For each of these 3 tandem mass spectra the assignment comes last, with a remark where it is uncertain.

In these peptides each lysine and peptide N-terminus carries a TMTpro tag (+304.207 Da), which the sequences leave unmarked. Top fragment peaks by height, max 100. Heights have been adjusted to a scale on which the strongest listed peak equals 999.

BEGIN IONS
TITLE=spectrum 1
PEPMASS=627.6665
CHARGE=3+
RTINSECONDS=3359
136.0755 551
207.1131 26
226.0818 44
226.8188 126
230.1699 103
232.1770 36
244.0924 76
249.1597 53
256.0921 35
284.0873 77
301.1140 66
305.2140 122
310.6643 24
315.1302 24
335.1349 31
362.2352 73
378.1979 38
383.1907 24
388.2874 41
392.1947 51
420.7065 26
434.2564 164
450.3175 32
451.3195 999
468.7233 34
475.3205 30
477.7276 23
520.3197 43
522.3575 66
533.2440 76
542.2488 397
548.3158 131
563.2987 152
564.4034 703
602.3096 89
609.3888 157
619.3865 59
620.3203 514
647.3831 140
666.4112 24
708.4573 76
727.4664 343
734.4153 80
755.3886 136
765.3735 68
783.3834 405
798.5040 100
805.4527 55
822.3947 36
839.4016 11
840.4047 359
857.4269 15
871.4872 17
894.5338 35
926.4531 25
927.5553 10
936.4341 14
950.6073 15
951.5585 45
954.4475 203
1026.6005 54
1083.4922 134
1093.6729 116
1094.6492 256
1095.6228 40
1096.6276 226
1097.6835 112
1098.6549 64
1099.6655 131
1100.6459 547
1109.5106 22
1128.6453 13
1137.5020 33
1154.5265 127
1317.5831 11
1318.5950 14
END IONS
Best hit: EEGYGNEAYLK
Assignment confidence: 99%
Monoisotopic mass: 1879.9813 Da
Ion assignments: {"136.0755": "Y immonium", "226.0818": "int(NE-H2O)", "244.0924": "int(NE)", "301.1140": "int(GNE)", "305.2140": "cleaved tag", "315.1302": "int(NEA)", "335.1349": "int(YGN)", "434.2564": "b1+", "451.3195": "y1+", "563.2987": "b2+", "564.4034": "y2+", "602.3096": "b3-H2O+", "620.3203": "b3+", "727.4664": "y3+", "755.3886": "a4+", "765.3735": "b4-H2O+", "783.3834": "b4+", "798.5040": "y4+", "822.3947": "b5-H2O+", "840.4047": "b5+", "926.4531": "a6+", "936.4341": "b6-H2O+", "954.4475": "b6+", "1083.4922": "b7+", "1137.5020": "b8-NH3+", "1154.5265": "b8+", "1317.5831": "b9+", "1318.5950": "b9+ M+1"}

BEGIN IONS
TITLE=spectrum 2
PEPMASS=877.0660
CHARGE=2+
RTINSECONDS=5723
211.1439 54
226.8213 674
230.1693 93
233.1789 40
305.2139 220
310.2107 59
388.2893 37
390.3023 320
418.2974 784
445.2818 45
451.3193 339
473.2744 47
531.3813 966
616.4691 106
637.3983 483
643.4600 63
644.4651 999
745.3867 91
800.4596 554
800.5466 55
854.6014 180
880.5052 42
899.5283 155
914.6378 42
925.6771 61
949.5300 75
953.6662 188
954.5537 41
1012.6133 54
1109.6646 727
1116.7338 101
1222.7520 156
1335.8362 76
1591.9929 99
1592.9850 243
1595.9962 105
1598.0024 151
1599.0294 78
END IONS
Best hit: ILLPLVYWK
Assignment confidence: 50%
Not ruled out: ILIPLVYWK [30%]; LLLPLVYWK [15%]
The sequence fits with Ile and with Leu.
Ion assignments for the leading candidate: {"211.1439": "int(LP)", "305.2139": "cleaved tag", "310.2107": "int(PLV)", "390.3023": "a1+", "418.2974": "b1+", "451.3193": "y1+", "473.2744": "int(PLVY)", "531.3813": "b2+", "616.4691": "a3+", "637.3983": "y2+", "644.4651": "b3+", "800.4596": "y3+", "854.6014": "b5+", "899.5283": "y4+", "925.6771": "a6+", "953.6662": "b6+", "1012.6133": "y5+", "1109.6646": "y6+", "1116.7338": "b7+", "1222.7520": "y7+", "1335.8362": "y8+"}

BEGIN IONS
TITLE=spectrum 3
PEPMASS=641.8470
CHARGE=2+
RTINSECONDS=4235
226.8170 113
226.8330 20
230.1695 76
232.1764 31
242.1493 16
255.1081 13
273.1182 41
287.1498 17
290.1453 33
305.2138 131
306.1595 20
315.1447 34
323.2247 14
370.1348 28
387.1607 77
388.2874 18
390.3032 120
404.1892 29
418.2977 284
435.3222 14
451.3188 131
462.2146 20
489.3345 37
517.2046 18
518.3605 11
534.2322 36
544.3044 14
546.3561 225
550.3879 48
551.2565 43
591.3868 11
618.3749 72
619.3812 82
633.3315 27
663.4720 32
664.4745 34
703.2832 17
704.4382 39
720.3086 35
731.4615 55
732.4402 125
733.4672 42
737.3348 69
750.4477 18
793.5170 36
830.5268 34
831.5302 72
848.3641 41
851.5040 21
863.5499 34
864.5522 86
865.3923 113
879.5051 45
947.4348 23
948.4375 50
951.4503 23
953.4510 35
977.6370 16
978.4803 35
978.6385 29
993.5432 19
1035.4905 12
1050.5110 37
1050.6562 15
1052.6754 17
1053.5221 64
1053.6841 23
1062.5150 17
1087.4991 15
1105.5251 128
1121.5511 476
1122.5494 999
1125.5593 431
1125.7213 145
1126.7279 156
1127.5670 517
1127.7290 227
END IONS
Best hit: IQWFNDR
Assignment confidence: 99%
Monoisotopic mass: 1281.6791 Da
Ion assignments: {"273.1182": "y2-NH3+", "290.1453": "y2+", "305.2138": "cleaved tag", "387.1607": "y3-NH3+", "390.3032": "a1+", "404.1892": "y3+", "418.2977": "b1+", "462.2146": "int(QWF)", "518.3605": "a2+", "534.2322": "y4-NH3+", "546.3561": "b2+", "551.2565": "y4+", "633.3315": "p-NH3++", "704.4382": "a3+", "720.3086": "y5-NH3+", "732.4402": "b3+", "737.3348": "y5+", "848.3641": "y6-NH3+", "851.5040": "a4+", "865.3923": "y6+", "879.5051": "b4+", "993.5432": "b5+"}

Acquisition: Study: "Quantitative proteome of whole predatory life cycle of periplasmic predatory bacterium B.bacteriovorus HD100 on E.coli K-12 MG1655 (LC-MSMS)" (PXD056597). Origin (species): Bdellovibrio bacteriovorus HD100. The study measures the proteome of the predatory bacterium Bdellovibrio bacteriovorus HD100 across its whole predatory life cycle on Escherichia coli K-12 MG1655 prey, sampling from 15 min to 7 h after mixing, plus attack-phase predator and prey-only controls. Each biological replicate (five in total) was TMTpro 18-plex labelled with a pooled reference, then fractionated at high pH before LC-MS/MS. Protein digestion was performed with trypsin. Spectra from Orbitrap Fusion Lumos.